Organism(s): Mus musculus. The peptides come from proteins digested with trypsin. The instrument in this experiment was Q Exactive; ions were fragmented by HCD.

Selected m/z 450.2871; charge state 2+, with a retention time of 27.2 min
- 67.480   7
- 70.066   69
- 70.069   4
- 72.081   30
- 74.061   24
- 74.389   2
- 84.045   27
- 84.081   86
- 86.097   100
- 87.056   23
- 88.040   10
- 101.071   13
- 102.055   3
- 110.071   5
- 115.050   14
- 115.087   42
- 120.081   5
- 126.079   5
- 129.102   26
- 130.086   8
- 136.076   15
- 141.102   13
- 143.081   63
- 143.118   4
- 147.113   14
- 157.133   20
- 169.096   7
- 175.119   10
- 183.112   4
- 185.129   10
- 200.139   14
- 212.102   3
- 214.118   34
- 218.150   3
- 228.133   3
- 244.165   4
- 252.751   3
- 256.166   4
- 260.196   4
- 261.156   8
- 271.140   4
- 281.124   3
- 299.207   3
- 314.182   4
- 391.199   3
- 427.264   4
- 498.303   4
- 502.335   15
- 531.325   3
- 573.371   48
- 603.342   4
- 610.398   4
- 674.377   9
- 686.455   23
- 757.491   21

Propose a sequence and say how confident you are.
AAALAK[+114.0429]IK, probability 99%

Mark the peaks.
m/z 84.081: K-NH3 immonium
m/z 86.097: L/I immonium
m/z 115.087: a2
m/z 129.102: y1-H2O
m/z 130.086: y1-NH3
m/z 143.081: b2
m/z 147.113: y1
m/z 157.133: int. AL-CO
m/z 185.129: int. AL
m/z 214.118: b3
m/z 256.166: int. AAL
m/z 260.196: y2
m/z 314.182: int. AK[+114.0429]
m/z 427.264: int. LAK[+114.0429]
m/z 498.303: int. ALAK[+114.0429]
m/z 502.335: y3
m/z 573.371: y4
m/z 686.455: y5
m/z 757.491: y6